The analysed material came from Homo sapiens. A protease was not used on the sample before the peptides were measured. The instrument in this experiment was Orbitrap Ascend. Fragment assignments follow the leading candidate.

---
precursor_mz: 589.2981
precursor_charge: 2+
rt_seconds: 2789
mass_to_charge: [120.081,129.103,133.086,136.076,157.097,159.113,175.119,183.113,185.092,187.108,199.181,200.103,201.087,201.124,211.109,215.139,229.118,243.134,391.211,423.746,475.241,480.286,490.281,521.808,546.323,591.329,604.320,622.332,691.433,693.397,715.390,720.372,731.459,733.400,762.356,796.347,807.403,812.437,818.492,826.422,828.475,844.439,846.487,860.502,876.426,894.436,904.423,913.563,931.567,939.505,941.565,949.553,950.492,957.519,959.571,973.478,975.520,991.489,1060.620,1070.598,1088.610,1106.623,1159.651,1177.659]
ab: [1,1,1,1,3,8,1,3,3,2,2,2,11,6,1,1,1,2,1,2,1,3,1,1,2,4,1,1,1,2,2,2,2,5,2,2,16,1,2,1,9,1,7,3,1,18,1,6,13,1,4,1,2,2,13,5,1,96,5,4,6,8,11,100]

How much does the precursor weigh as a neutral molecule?
1176.582 Da, where the mass equals 2 times (m/z − 1.00728).

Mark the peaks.
a2 = 159.113 | y1 = 175.119 | b2 = 187.108 | y3 = 391.211 | y4 = 490.281 | y5 = 591.329 | y6 = 720.372 | y7 = 807.403 | y8-H2O = 876.426 | y8 = 894.436 | y9-H2O = 973.478 | y9 = 991.489

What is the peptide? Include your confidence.
SVPSSETVICR
Reliability: 99%

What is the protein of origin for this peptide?
Krueppel-like factor 10 (KLF10, Q13118), residues 232 to 242.

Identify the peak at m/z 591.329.
The ion y5 gives the peak at m/z 591.329; it corresponds to the last 5 residues (TVICR), charge 1+.